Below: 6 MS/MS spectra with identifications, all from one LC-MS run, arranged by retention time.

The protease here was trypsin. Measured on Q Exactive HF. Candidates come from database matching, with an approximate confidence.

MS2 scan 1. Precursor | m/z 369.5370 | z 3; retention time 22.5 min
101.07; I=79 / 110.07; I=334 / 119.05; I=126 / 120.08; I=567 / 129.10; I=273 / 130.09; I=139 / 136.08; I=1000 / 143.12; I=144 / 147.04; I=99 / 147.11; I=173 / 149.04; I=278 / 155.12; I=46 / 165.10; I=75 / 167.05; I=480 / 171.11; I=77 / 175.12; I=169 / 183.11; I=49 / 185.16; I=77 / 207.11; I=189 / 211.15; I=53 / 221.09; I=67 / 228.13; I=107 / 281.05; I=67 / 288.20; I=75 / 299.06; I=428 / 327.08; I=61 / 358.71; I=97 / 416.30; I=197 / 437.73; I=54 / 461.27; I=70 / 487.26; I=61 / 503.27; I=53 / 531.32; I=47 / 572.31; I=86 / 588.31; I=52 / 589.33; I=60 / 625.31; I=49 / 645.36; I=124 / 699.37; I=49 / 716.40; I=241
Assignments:
ion	m/z
y1-18	129.10
y1-17	130.09
imm(Y)	136.08
y1	147.11
b2	221.09
internal-GAV	228.13
y6^2	358.71
y3	416.30
y4	531.32
y5	645.36
y6-17	699.37
y6	716.40
Sequence: YGAVANDIRK [confident]

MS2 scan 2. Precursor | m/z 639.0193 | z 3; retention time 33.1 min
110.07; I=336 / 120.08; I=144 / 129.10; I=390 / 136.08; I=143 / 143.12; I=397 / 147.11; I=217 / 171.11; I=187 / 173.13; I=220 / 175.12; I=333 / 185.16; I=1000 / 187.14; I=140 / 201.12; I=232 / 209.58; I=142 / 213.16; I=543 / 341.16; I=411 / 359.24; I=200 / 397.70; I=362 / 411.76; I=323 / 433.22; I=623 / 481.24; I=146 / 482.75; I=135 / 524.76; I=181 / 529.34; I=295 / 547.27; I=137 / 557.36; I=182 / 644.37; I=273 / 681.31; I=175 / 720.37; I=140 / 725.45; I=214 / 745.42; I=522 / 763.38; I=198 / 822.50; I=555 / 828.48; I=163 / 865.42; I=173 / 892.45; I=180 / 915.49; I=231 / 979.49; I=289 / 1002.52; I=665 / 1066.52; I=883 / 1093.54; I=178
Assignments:
ion	m/z
imm(H)	110.07
y1-18	129.10
y1	147.11
b6^2	341.16
b7^2	397.70
y8^2	411.76
b8^2	433.22
b9^2	482.75
b10^2	547.27
y5	557.36
b6	681.31
y7	725.45
y8	822.50
b8	865.42
b10	1093.54
Sequence: TGNRHDLAVEPPAPTVLK [fairly confident]
Probably mixed in: VLSSM[Oxidation]TDAVLAR [z=2] - y1 175.12, b2 213.16, y3 359.24, y5 529.34, y6 644.37, y7 745.42, y8 892.45, y9 979.49, y10 1066.52

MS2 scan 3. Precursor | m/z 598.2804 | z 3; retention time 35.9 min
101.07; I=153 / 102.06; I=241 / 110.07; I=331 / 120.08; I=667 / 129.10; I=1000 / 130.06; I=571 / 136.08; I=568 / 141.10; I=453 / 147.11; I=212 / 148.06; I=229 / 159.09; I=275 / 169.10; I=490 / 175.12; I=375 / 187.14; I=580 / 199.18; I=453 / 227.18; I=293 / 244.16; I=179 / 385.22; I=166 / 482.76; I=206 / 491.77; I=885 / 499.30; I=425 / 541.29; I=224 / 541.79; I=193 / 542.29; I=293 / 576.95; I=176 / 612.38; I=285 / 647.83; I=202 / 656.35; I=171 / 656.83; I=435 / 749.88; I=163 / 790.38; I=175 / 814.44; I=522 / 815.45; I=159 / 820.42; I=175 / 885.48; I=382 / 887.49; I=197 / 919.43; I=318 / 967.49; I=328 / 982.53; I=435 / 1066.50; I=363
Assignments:
ion	m/z
imm(E)	102.06
imm(H)	110.07
imm(F)	120.08
y1	148.06
imm(W)	159.09
b3	385.22
b9^2	541.79
p-64^3	576.95
b11-18^2	647.83
b11^2	656.83
b12^2	749.88
Sequence: RIDKEGVFHTEWM[Oxidation]E [fairly confident]

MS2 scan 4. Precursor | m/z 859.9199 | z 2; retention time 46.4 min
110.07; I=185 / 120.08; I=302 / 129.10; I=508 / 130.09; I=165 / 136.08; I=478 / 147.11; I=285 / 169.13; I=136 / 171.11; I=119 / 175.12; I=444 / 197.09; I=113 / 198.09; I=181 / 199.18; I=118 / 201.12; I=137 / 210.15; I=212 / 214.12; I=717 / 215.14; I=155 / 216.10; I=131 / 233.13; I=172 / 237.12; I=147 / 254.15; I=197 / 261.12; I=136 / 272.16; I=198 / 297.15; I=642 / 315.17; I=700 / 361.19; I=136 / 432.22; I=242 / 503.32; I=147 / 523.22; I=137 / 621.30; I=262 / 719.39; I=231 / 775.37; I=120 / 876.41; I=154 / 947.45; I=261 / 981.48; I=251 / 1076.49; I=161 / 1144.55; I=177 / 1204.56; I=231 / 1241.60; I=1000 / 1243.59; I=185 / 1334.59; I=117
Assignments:
ion	m/z
imm(F)	120.08
y1-18	129.10
y1-17	130.09
imm(Y)	136.08
y1	147.11
internal-LG	171.11
b2-17	197.09
internal-NT-18	198.09
internal-SL	201.12
b2	214.12
internal-NT	216.10
internal-YP-28	233.13
internal-YP	261.12
b3-18	297.15
b3	315.17
y5	503.32
internal-PYFD	523.22
y11^2	621.30
y7	719.39
y9	981.48
y10	1144.55
y11	1241.60
Sequence: VNTYPYFDSESLGVK [confident]

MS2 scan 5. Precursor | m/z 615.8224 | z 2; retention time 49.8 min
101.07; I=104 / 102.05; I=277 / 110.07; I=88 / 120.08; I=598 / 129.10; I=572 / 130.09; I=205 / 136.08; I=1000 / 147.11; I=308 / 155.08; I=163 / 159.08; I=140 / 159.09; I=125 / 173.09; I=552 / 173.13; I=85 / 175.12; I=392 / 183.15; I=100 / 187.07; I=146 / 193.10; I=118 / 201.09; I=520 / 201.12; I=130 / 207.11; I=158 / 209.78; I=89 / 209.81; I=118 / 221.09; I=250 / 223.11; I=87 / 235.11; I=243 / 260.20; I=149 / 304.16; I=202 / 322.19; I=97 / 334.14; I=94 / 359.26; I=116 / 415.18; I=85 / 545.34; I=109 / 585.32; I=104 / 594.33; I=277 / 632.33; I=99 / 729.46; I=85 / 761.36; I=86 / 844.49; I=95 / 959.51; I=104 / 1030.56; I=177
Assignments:
ion	m/z
imm(E)	102.05
y1-18	129.10
y1-17	130.09
y1	147.11
imm(W)	159.09
a2	173.09
b2	201.09
y2	260.20
y3	359.26
internal-ADDI	415.18
y4	545.34
y6	729.46
y7	844.49
y8	959.51
y9	1030.56
Sequence: AEADDIAWVLK [confident]

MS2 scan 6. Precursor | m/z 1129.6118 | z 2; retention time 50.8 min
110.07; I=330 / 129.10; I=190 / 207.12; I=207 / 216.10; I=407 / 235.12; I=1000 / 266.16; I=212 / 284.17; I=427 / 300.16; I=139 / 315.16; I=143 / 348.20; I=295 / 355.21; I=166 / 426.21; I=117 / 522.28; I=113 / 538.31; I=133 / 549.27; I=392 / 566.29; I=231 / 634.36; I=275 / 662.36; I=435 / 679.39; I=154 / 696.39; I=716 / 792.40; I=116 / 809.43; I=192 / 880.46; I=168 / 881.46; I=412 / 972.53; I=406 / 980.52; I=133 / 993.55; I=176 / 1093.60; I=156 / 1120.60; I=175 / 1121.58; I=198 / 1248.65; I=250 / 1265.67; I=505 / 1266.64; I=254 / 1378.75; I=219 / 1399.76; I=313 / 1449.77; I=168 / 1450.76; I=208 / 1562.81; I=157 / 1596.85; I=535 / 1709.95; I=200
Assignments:
ion	m/z
imm(H)	110.07
y1-18	129.10
internal-PH-28	207.12
b2	216.10
internal-PH	235.12
y2-18	266.16
y2	284.17
b3	315.16
internal-PHI	348.20
y3	355.21
b5	549.27
a6	634.36
b6	662.36
internal-PHIFAI	679.39
y6	696.39
b7-17	792.40
b7	809.43
b8	880.46
y8	881.46
y18^2	972.53
y9	980.52
b9	993.55
y10	1093.60
p-18^2	1120.60
y12-17	1248.65
y12	1265.67
y13	1378.75
y14	1449.77
b15	1562.81
y15	1596.85
y16	1709.95
Sequence: TNVPHIFAIGDIVGQPMLAHK [confident]